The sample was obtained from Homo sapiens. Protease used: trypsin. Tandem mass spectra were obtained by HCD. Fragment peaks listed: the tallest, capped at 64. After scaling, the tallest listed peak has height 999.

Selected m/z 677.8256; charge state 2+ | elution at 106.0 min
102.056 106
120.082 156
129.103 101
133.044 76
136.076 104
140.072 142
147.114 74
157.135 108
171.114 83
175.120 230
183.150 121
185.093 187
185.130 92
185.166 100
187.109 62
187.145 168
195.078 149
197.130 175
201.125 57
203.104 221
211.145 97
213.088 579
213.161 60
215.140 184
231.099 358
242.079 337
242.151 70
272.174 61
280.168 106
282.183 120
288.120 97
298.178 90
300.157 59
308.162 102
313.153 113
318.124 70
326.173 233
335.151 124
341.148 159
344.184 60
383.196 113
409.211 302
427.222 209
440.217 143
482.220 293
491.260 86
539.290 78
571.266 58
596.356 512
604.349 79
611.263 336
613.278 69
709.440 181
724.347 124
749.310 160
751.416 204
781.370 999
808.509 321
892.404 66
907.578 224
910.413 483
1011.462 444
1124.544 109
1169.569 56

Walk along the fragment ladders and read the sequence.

The precursor, m/z 677.8256 with charge state 2+, has neutral mass 1353.637 Da.

The y series goes from the C-terminus, and its starting value is water plus a proton (19.018):
y1 175.120: +156.102 = R
y2 335.151: +160.031 = C(+57.02)
y3 482.220: +147.069 = F
y4 611.263: +129.043 = E
y5 724.347: +113.084 = L/I
y6 781.370: +57.023 = G
y7 910.413: +129.043 = a mass that would fit E
y8 1011.462: +101.049 = T
y9 1124.544: +113.082 = L/I
From the final y ion to the full peptide (MH+): 230.10 = a gap that may be E + T, or M + V (this step gives no order)

b ladder from the N-terminus, baseline proton = 1.007:
b2 231.099: +230.092 = a gap that may be E + T, or M + V (this step gives no order)
b3 344.184: +113.085 = L/I

Putting the steps together: <230.092>LT<129.043>GLEFC[Carbamidomethyl]R. This is not a full sequence. Each L may be isoleucine.

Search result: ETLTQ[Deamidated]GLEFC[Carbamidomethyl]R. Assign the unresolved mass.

230.092: ET, 230.090 by calculation
129.043: Q[Deamidated], 129.043 by calculation
The whole peptide comes to 1353.623 Da, against 1353.637 measured.

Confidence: confident
Matched peaks: a1 = 102.056, imm. F = 120.082, imm. C(cam) = 133.044, int GL = 171.114, y1 = 175.120, int TL-CO = 187.145, int TL-H2O = 197.130, a2 = 203.104, b2-H2O = 213.088, int TL = 215.140, b2 = 231.099, int TQ[Deamidated]G = 288.120, int Q[Deamidated]GL = 300.157, y2-NH3 = 318.124, b3-H2O = 326.173, y2 = 335.151, b3 = 344.184, b4-H2O = 427.222, y3 = 482.220, y4 = 611.263, y5 = 724.347, y6 = 781.370, y7-H2O = 892.404, y7 = 910.413, y8 = 1011.462, y9 = 1124.544